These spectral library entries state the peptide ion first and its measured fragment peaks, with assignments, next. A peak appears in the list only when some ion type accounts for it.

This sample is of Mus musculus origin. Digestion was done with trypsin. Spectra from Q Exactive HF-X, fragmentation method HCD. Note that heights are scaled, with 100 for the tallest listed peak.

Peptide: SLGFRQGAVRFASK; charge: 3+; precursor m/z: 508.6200
120.0808;20% F immonium
129.1022;52% y1-H2O
130.0863;20% y1-NH3
147.1127;22% y1
173.1283;100% a2
201.1229;21% b2
234.1451;4% y2
452.2520;4% y4
479.6105;6% y13+++
502.6133;5% parent-H2O+++
536.8054;3% b10++
633.8561;5% y11++
645.8530;9% b12++
653.3635;17% y12-H2O++
653.8578;28% y12-NH3++
662.3669;99% y12++
680.3625;4% b13-H2O++
689.3703;15% b6
710.3989;4% y13-NH3++
718.9085;9% y13++
Confidence: very strong

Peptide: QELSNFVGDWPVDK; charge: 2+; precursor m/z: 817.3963
120.0811;88% F immonium
129.1023;100% y1-H2O
147.1131;22% y1
159.0920;11% W immonium
230.1140;24% a2
240.0975;17% b2-H2O
241.0809;14% b2-NH3
258.1084;38% b2
262.1426;15% y2
302.1112;14% internal-DW
312.1550;18% internal-PVD
353.1865;13% b3-H2O
354.1674;19% b3-NH3
371.1886;11% b3
458.2630;96% y4
644.3386;62% y5
701.3325;11% b6-H2O
702.3074;40% b6-NH3
808.3879;31% parent-H2O++
915.4506;41% y8
972.4387;13% b9-H2O
1062.5237;21% y9
1176.5607;12% y10
1263.5835;31% y11
1376.6786;18% y12
Confidence: very strong

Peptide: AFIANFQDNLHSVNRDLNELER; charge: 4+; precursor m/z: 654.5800
191.1179;100% a2
219.1131;81% b2
332.1969;23% b3
672.8469;52% y11++
700.3489;39% y17+++
738.3636;33% y18+++
741.3766;66% y12++
762.0456;21% y19+++
762.3749;48% y19+++ iso1
773.4140;18% y6
797.9122;16% y13++
854.9410;44% y14++
912.4528;94% y15++
967.9736;30% y16-NH3++
976.4860;89% y16++
1050.0181;54% y17++
1107.0455;17% y18++
1107.5428;38% y18++ iso1
Confidence: very strong

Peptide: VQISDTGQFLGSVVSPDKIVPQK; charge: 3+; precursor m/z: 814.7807
200.1393;9% a2
211.1080;25% b2-NH3
226.1182;15% internal-PQ
228.1345;100% b2
233.1650;49% internal-FL-CO
258.1455;6% y2-NH3
261.1597;34% internal-FL
333.1555;5% internal-GQF
341.2187;9% b3
372.2248;73% y3
471.2934;9% y4
640.3683;11% y12-NH3++
807.4705;7% y15++
924.5535;16% y8
950.5261;8% y18++
1011.5862;20% y9
1051.5621;16% y20++
1108.1053;17% y21++
1110.6549;21% y10
1209.7299;8% y11
1353.7800;30% y13
1466.8691;12% y14
1613.9215;7% y15
Confidence: very strong